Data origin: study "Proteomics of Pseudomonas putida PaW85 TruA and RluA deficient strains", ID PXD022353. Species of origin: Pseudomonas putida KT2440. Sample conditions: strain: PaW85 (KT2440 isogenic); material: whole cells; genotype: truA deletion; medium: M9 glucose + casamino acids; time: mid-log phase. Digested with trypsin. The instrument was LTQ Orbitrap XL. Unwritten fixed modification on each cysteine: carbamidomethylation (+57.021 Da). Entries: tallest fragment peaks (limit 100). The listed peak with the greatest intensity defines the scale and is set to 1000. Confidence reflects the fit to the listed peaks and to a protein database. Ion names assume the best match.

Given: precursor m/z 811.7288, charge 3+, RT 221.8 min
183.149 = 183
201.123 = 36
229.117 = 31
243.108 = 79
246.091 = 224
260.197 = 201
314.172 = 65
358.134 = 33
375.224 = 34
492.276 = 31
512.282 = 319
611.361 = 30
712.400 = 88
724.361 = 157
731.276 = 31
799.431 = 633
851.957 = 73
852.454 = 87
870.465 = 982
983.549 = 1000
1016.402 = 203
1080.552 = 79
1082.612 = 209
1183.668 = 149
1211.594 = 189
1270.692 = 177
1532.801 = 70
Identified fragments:
y2: 260.20
y3: 375.22
y4: 512.28
y5: 611.36
y6: 712.40
y7: 799.43
y8: 870.47
y9: 983.55
y9^2+: 492.28
y10: 1082.61
y11: 1183.67
y12: 1270.69
y14: 1532.80
y16^2+: 851.96
b2: 246.09
b6: 731.28
b9: 1016.40
y8-H2O: 852.45
internal TV: 201.12
internal LD: 229.12
internal NQ: 243.11
internal NQD: 358.13
Top candidate: MNQDNQGLDFSTVIASTVHDLK, 99%
Chemical formula: C103H165N29O37S
Precursor mass error: +0.2 ppm
Intensity explained: 88%
Bonds covered: 15 of 21
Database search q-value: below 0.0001